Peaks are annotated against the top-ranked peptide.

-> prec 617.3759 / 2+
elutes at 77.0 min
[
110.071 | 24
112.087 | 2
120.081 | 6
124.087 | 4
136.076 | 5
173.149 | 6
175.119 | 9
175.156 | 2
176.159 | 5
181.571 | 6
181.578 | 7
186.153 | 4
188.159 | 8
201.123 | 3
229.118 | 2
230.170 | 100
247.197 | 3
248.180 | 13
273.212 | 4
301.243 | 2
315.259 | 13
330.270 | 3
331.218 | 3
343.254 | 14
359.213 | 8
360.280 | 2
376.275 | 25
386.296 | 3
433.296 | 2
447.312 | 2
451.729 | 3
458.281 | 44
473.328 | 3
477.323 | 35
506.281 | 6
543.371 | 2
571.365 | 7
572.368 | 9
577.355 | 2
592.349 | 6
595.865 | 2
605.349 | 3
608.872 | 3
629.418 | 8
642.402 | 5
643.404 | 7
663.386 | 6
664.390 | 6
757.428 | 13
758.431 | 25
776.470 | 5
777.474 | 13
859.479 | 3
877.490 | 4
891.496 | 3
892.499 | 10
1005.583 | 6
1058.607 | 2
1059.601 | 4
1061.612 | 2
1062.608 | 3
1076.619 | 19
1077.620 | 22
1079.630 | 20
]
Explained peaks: y(1) = 376.275, y(2) = 477.323, y(3) = 592.349, y(4) = 663.386, y(5) = 776.470, y(6) = 891.496, b(1) = 343.254, b(2) = 458.281, b(3) = 571.365, b(4) = 642.402, b(5) = 757.428, a(1) = 315.259, a(3) = 543.371, tag ion = 230.170
Peptide: [TMT6plex]-LDLADTK[TMT6plex]
Confidence in the match: 99%
Matched intensity: 46%
Bond coverage: 6 of 6
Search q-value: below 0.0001
From protein: Retinol dehydrogenase 11 (Rdh11, Q9QYF1)
Location: 96-102

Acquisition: Taxon: Mus musculus. Recorded for this sample: strain: C57BL/6J background; material: hippocampus; time: postnatal day 20; extract: total proteome (phospho-enrichment flow-through), high-pH reversed-phase fraction; tmt mix: 5 control and 5 Ndr1/2 double knockout hippocampi; fraction: high-pH fraction 4. Proteins were digested with trypsin. The mass spectrometer used was Orbitrap Eclipse, with HCD as the fragmentation method.